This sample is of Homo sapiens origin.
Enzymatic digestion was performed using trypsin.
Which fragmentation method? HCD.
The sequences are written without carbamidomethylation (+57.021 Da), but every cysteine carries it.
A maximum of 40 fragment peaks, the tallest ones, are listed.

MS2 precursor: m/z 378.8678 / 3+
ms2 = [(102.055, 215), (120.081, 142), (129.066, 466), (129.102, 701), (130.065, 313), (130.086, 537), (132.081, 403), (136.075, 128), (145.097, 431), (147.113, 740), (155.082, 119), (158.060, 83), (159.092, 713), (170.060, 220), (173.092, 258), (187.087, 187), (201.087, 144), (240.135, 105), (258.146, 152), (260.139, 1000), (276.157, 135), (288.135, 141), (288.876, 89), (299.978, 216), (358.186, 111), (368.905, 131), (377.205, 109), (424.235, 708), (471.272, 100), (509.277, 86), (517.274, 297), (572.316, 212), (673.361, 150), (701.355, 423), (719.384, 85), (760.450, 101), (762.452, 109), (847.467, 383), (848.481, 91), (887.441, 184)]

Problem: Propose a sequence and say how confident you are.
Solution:
#1 TWSNRITEK | almost certain, 99%

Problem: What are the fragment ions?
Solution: {"102.055": "immonium E", "129.102": "y1-H2O", "130.086": "y1-NH3", "147.113": "y1", "159.092": "immonium W", "258.146": "y2-H2O", "260.139": "a2", "276.157": "y2", "288.135": "b2", "358.186": "internal SNR", "377.205": "y3", "424.235": "y7(2+)", "471.272": "internal SNRI", "517.274": "y8(2+)", "847.467": "y7"}

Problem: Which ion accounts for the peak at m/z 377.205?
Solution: At m/z 377.205: y3, corresponding to the last 3 residues (TEK), charge 1+.

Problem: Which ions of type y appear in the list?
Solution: y1, y2, y3, y7 and y8.

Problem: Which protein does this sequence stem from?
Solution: Inhibitor of nuclear factor kappa-B kinase-interacting protein (IKBIP, Q70UQ0), residues 131 to 139.